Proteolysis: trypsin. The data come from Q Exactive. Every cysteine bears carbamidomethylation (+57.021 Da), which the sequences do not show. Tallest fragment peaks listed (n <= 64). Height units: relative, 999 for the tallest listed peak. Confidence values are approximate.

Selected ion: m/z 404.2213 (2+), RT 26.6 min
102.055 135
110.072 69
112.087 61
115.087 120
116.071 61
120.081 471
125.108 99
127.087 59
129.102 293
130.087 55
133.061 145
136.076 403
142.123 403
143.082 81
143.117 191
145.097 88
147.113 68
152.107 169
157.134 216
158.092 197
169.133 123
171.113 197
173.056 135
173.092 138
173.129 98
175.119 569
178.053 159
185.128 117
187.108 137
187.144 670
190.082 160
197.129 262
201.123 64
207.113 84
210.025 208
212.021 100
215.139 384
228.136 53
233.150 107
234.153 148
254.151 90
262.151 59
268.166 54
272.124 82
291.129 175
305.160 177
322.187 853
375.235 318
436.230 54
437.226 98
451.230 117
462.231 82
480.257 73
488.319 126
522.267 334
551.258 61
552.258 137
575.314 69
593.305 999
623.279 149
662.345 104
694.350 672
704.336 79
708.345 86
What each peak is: y1 +R = 175.119 | y2 +F = 322.187 | y3 +E = 451.230 | y4 +A = 522.267 | y5 +A = 593.305 | y6 +T = 694.350 | b2 +LT = 215.139 | y1-17 = 158.092 | y2-17 = 305.160 | b2-18 = 197.129 | b3-18 = 268.166 | a2 = 187.144 | AA-28 internal = 115.087 | AA internal = 143.082 | TA-28 internal = 145.097 | TA internal = 173.092 | AAE internal = 272.124 | imm. E = 102.055 | imm. R-17 = 112.087 | imm. F = 120.081
Call: LTAAEFR
Confidence in the match: high
Mods: none
Calculated mass: 806.4287 Da
Cleavages seen: 6 of 6
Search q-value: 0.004
Precursor neutral mass: 806.428 Da
Order not shown by the fragments: none